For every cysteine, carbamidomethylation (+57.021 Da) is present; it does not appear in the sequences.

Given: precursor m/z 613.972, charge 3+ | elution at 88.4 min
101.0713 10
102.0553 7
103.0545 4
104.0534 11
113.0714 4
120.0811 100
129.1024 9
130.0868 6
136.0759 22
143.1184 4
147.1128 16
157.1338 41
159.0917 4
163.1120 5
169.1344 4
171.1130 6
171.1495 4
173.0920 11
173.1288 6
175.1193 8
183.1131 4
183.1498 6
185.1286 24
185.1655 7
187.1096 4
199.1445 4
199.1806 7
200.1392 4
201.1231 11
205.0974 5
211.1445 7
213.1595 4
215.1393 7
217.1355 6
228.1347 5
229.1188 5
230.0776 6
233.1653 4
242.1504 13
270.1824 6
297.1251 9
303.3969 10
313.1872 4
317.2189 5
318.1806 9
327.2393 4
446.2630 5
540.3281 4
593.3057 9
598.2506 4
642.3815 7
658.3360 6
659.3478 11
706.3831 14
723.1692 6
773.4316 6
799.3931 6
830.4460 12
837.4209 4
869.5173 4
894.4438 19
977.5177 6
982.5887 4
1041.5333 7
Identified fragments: y1 +K 147.1128, y3 +GL 317.2189, y4 +E 446.2630, y6 +LM[Oxidation] 706.3831, y7 +M 837.4209, y8 +G 894.4438, b2 +AL 185.1286, b3 +Q 313.1872, b8 799.3931, y1-H2O 129.1024, y1-NH3 130.0868, y6-CH4SO 642.3815, y8-CH4SO 830.4460, y9-CH4SO 977.5177, a2 157.1338, int(GL-CO) 143.1184, int(GL) 171.1130, int(SV) 187.1096, int(FG) 205.0974, int(DN) 230.0776, int(LQ) 242.1504, imm(Q) 101.0713, imm(E) 102.0553, imm(M) 104.0534, imm(F) 120.0811
Candidate sequences:
1. ALQSVDNAFGMLM[Oxidation]EGLK | secure
Theoretical neutral mass: 1838.8907 Da
Explained intensity: 58%
Bond coverage: 9 of 16
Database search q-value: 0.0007
Source protein: Ectonucleotide pyrophosphatase/phosphodiesterase family member 3 (Enpp3, Q6DYE8)
Protein's organism: Mus musculus
Observed mass: 1838.894 Da

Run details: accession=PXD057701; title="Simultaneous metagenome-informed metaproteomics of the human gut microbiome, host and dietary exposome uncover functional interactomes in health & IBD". Species in the dataset: Homo sapiens and Mus musculus. Digestion enzyme: trypsin. The technique used to fragment the peptides was HCD.